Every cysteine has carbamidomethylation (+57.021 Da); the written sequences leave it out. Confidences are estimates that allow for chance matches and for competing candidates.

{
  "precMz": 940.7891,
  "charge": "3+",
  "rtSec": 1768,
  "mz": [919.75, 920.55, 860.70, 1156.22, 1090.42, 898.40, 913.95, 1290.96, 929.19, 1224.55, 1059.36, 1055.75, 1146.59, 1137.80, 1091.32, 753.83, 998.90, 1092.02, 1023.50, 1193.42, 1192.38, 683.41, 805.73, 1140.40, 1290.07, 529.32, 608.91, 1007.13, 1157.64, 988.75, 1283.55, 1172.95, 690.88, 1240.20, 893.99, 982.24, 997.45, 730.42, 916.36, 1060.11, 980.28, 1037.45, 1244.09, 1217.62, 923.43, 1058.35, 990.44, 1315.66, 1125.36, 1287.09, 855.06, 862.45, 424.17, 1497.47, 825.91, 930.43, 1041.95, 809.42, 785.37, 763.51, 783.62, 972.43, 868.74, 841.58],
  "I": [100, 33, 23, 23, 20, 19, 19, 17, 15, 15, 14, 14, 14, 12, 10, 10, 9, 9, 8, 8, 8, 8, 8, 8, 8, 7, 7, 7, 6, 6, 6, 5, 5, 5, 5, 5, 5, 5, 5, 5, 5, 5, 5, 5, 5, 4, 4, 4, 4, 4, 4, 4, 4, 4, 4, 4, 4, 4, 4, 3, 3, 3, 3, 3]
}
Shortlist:
1. KLMHMADTIEEGTM(ox)PKEMSDIIQR, 80%
2. KLMHMADTIEEGTMPKEM(ox)SDIIQR, 5%
Positional isomers that this scan does not fully resolve.
Measured neutral mass: 2819.345 Da
Assignments, assuming the first:
ion	m/z
y4	529.32
y7	862.45
y10^2+	608.91
y14^2+	825.91
y17^2+	997.45
y19^2+	1090.42
y20^2+	1156.22
y21^2+	1224.55
y22^2+	1290.07
y22^3+	860.70
y23^3+	898.40
b20^2+	1146.59
b7-H2O	809.42
b9-H2O	1023.50
b20-H2O^2+	1137.80

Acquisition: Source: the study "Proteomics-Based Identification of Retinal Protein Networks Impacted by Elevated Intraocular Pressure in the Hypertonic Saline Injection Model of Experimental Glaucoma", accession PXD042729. Sample species: Rattus norvegicus. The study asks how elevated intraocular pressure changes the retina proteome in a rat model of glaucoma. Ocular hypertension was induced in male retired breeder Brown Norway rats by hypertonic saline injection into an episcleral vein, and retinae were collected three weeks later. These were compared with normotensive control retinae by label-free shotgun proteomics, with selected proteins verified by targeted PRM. Recorded for this sample: strain: Brown Norway; material: retina. Peptides were generated by digestion with trypsin. Data acquired on LTQ Orbitrap Velos. Fragments were measured at unit resolution, so match them within 0.5 m/z.